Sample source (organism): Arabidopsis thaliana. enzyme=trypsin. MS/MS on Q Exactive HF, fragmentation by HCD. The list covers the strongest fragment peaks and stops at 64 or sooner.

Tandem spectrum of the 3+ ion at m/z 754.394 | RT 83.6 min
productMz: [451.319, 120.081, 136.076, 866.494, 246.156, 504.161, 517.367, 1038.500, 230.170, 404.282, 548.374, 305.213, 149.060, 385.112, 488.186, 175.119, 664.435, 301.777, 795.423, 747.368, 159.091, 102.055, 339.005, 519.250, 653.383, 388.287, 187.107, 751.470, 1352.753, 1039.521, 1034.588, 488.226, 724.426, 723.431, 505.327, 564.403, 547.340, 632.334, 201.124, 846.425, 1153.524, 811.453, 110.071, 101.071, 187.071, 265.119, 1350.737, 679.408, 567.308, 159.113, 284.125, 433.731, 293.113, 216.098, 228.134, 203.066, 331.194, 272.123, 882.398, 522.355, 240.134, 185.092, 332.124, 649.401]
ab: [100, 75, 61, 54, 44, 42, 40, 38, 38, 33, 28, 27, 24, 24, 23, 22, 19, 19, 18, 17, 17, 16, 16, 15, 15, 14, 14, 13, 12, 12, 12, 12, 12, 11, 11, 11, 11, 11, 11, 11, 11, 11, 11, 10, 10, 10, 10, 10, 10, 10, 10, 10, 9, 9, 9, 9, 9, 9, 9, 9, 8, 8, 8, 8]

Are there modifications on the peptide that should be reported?
Affirmative: a TMTpro tag on the N-terminus.

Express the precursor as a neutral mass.
First m/z − 1.00728, then × 3: 2260.160 Da.

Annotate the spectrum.
120.08 (imm F); 136.08 (imm Y); 866.49 (b5); 246.16 (y2); 517.37 (b2); 404.28 (b1); 305.21 (intact tag); 175.12 (y1); 664.44 (b3); 747.37 (y7); 102.06 (imm E); 519.25 (y5); 751.47 (b4); 1034.59 (b7-H2O); 632.33 (y6); 846.43 (y8)

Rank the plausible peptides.
(+304.21)-VLFSDVSAYEVDLGTDAR (99%)

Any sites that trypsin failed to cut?
None present.

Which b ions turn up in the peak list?
b1, b2, b3, b4 and b5.